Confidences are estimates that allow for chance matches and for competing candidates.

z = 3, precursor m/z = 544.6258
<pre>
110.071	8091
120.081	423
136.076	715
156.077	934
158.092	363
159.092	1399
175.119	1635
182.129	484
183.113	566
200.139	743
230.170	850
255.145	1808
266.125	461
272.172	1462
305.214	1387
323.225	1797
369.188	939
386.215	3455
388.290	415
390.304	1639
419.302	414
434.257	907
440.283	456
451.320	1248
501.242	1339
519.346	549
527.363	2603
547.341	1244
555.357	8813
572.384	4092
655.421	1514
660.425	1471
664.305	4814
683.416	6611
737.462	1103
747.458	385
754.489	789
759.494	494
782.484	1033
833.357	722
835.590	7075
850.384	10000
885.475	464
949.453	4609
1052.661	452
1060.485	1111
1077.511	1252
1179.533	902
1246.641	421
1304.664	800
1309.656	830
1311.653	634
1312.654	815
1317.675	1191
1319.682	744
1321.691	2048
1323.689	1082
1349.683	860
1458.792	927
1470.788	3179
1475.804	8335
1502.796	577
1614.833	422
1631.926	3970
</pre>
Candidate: (tmtpro)-LHQVWYDNPR
P(correct): 99%
Close rivals: -
Theoretical neutral mass: 1630.8541 Da
Precursor error: +0.9 ppm
Bonds covered: 8 of 9
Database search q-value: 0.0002
Protein match: Di-N-acetylchitobiase (Ctbs, Q01460)
Location: 310-319
Order not fixed by the main ion series: L1-H2
Peak identities:
110.071 → imm H
136.076 → imm Y
158.092 → y1-NH3
159.092 → imm W
175.119 → y1
255.145 → y2-NH3
266.125 → internal HQ
272.172 → y2
305.214 → intact tag
369.188 → y3-NH3
386.215 → y3
390.304 → a1
501.242 → y4
527.363 → a2
555.357 → b2
655.421 → a3
664.305 → y5
683.416 → b3
754.489 → a4
782.484 → b4
833.357 → y6-NH3
850.384 → y6
949.453 → y7
1060.485 → y8-NH3
1077.511 → y8

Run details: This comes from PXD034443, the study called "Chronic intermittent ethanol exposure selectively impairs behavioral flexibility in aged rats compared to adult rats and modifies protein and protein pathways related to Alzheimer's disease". This one is from Rattus norvegicus. Recorded for this sample: material: hippocampus; time: young adult (8 weeks old at start); tmt mix: ethanol gavage and water gavage rats; fraction: 8. Digest: trypsin. The instrument in this experiment was Q Exactive HF.